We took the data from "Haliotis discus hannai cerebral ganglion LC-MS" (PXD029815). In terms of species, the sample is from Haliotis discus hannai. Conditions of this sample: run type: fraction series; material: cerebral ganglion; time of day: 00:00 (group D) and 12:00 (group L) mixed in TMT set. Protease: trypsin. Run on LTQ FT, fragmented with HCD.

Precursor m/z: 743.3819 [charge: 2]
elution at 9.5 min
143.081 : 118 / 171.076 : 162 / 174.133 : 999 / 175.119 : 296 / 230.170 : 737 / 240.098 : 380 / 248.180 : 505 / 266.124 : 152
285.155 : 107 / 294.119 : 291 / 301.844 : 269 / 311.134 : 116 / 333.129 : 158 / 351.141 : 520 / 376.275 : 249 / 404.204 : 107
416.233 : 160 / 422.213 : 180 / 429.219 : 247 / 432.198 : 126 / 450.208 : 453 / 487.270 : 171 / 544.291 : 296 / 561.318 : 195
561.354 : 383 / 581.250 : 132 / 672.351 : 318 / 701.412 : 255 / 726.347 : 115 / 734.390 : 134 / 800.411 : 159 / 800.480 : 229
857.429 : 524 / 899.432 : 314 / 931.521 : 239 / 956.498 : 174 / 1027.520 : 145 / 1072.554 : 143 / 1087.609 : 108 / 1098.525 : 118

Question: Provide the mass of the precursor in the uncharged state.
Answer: That works out to 1484.749 Da: (m/z − 1.00728) × 2.

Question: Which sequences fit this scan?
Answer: (tmt)-GEAGQQGVAGAPGSA (confidence 0.99)

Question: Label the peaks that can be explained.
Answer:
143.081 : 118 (n/a) / 171.076 : 162 (n/a) / 174.133 : 999 (n/a) / 175.119 : 296 (n/a) / 230.170 : 737 (whole tag) / 240.098 : 380 (n/a) / 248.180 : 505 (n/a) / 266.124 : 152 (n/a)
285.155 : 107 (n/a) / 294.119 : 291 (n/a) / 301.844 : 269 (n/a) / 311.134 : 116 (n/a) / 333.129 : 158 (n/a) / 351.141 : 520 (n/a) / 376.275 : 249 (n/a) / 404.204 : 107 (n/a)
416.233 : 160 (b2) / 422.213 : 180 (n/a) / 429.219 : 247 (n/a) / 432.198 : 126 (n/a) / 450.208 : 453 (n/a) / 487.270 : 171 (b3) / 544.291 : 296 (b4) / 561.318 : 195 (n/a)
561.354 : 383 (n/a) / 581.250 : 132 (n/a) / 672.351 : 318 (b5) / 701.412 : 255 (n/a) / 726.347 : 115 (n/a) / 734.390 : 134 (n/a) / 800.411 : 159 (b6) / 800.480 : 229 (n/a)
857.429 : 524 (b7) / 899.432 : 314 (n/a) / 931.521 : 239 (n/a) / 956.498 : 174 (b8) / 1027.520 : 145 (n/a) / 1072.554 : 143 (n/a) / 1087.609 : 108 (n/a) / 1098.525 : 118 (n/a)

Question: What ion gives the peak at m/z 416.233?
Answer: Peak at m/z 416.233, assigned b2: the first 2 residues (GE), charge 1+.

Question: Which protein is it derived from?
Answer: Type I collagen (A0A3G1ZIU1), residues 454 to 468.

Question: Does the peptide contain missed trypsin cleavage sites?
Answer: No.

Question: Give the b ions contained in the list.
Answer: b2, b3, b4, b5, b6, b7 and b8.